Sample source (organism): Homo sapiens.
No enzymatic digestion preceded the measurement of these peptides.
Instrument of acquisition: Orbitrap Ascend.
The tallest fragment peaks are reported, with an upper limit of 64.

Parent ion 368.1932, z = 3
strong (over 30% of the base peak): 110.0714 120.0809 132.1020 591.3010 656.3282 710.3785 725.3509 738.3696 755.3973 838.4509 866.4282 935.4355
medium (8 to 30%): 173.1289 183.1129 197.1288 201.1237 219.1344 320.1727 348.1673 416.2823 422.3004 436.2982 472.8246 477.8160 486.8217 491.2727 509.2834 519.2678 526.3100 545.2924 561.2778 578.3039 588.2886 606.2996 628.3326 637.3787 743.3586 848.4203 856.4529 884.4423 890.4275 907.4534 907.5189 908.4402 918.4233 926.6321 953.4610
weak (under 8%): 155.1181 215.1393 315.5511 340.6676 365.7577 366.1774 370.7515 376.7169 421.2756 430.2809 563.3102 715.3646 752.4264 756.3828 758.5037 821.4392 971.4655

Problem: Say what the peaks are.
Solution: b(7)-H2O at 866.43 | b(5)-H2O at 591.30 | b(6)-H2O at 738.37 | y(1) at 132.10 | H immonium at 110.07 | F immonium at 120.08 | a(2) at 201.12 | b(3)-H2O at 348.17 | b(7) at 884.44 | b(8)-H2O at 953.46 | int SRFQ at 519.27 | y(7)-H2O at 856.45 | y(2) at 219.13 | b(8) at 971.47 | b(3) at 366.18 | b(6) at 756.38

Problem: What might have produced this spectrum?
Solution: EVHSRFQSL
ID confidence: firm, 99%
Alternatives: none

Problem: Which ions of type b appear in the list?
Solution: b3, b6, b7 and b8.

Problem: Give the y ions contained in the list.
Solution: y1 and y2.

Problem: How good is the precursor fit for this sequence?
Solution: The error is +1.0 ppm relative to the theoretical m/z of 368.1928.